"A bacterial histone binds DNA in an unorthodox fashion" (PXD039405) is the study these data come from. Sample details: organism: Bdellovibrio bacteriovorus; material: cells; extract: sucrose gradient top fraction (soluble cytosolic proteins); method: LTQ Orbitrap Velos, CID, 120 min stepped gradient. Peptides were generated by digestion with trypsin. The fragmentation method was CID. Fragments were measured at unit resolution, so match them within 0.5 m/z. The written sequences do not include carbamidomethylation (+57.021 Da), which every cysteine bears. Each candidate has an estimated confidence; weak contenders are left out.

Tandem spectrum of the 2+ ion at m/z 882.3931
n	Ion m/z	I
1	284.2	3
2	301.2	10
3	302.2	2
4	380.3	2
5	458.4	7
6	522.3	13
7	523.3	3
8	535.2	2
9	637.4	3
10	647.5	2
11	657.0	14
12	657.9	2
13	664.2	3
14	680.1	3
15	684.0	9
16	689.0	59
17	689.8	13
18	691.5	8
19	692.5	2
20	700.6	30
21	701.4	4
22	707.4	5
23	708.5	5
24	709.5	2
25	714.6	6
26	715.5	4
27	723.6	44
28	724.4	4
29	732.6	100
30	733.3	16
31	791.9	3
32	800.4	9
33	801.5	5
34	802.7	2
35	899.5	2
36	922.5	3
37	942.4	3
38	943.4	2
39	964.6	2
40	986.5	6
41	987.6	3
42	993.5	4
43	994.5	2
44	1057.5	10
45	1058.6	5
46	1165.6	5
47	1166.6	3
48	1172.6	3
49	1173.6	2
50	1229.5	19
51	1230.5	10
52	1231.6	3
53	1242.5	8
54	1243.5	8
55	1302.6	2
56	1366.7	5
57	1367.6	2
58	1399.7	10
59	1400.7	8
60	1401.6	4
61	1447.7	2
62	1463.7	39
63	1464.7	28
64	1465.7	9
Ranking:
1. YHPHGDASVYDTM[Oxidation]VR 99%
Elemental formula: C76H110N22O25S | Protein: DNA gyrase subunit A (gyrA, Q6MRR7) | Location: 79-93 | Taxon: Bdellovibrio bacteriovorus | Order taken from the database: Y1-H2, S8-V9, T12-R15
Annotated peaks:
301.2  b2
522.3  y4
523.3  y4 M+1
535.2  b4
637.4  y5
684.0  y12(2+)
707.4  b6
723.6  y13-18(2+)
732.6  y13(2+)
791.9  y14-18(2+)
800.4  y6
801.5  y6 M+1
964.6  b9
986.5  y8
987.6  y8 M+1
1057.5  y9
1058.6  y9 M+1
1172.6  y10
1173.6  y10 M+1
1229.5  y11
1230.5  y11 M+1
1242.5  b11
1243.5  b11 M+1
1366.7  y12
1367.6  y12 M+1
1463.7  y13
1464.7  y13 M+1